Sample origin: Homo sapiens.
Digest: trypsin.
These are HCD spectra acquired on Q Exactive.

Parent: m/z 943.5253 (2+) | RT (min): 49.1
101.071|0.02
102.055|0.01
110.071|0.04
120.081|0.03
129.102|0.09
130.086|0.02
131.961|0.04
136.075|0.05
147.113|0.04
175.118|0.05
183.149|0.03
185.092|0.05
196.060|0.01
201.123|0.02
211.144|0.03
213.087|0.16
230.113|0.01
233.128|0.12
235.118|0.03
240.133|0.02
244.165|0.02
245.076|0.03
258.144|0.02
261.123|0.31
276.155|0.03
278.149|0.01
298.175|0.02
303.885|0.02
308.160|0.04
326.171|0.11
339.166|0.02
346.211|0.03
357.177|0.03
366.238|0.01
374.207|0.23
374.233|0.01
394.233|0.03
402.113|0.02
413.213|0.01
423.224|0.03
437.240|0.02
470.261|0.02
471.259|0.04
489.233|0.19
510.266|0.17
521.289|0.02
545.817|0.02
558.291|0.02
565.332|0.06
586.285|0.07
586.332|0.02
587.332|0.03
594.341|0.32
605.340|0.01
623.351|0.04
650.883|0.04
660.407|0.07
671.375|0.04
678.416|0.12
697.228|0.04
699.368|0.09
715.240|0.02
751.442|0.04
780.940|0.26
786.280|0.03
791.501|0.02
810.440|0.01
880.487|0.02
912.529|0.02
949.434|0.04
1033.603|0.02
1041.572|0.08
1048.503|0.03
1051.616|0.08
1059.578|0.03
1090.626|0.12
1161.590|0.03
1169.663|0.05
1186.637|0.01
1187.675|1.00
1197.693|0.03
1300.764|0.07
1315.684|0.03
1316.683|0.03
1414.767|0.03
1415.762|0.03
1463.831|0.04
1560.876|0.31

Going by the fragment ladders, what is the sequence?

The neutral mass of the precursor (m/z 943.5253, 2+) is 1885.036 Da.

y series | from C-terminus | start H2O + H+ (19.018):
y1 147.113: +128.095 = K
y2 276.155: +129.042 = E
y3 413.213: +137.058 = H
y4 510.266: +97.053 = P
y5 623.351: +113.085 = L/I
y6 751.442: +128.091 = K
y7 880.487: +129.045 = E
y9 1090.626: +210.139 = tentatively L/I + P, order unknown
y10 1187.675: +97.049 = P
y11 1300.764: +113.089 = L/I
y12 1463.831: +163.067 = Y
y13 1560.876: +97.045 = P
MH+ minus the last y ion: 325.17 = an open gap

Beginning at a proton (1.007), read the b ions from the N-terminus:
b2 213.087: +212.080 = tentatively D + P, order unknown
b3 326.171: +113.084 = L/I
b4 423.224: +97.053 = P
b5 586.285: +163.061 = Y
b6 699.368: +113.083 = L/I

These singly charged ions give only part of the sequence: [212.080 Da]LPYLP[210.139 Da]EKLPHEK. Leu and Ile weigh the same, so both are written L.

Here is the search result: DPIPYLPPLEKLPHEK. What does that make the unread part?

DP weighs 212.080, for the gap of 212.080.
PL weighs 210.137, for the gap of 210.139.
Total: 1885.035 Da calculated, 1885.036 Da from the precursor.

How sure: secure
Fragment annotation:
147.113 y1+
276.155 y2+
413.213 y3+
510.266 y4+
623.351 y5+
751.442 y6+
880.487 y7+
1090.626 y9+
545.817 y9++
1187.675 y10+
594.341 y10++
1300.764 y11+
650.883 y11++
1463.831 y12+
1560.876 y13+
780.940 y13++
213.087 b2+
326.171 b3+
423.224 b4+
586.285 b5+
699.368 b6+
129.102 y1-H2O+
130.086 y1-NH3+
258.144 y2-H2O+
605.340 y5-H2O+
1169.663 y10-H2O+
308.160 b3-H2O+
185.092 a2+
298.175 a3+
558.291 a5+
671.375 a6+
183.149 int(PI-CO)
211.144 int(PI)
233.128 int(PY-CO)
235.118 int(PH)
261.123 int(PY)
374.207 int(IPY)
437.240 int(PPLE)
471.259 int(PIPY)
565.332 int(PPLEK)
678.416 int(PPLEKL)
102.055 immonium E
110.071 immonium H
136.075 immonium Y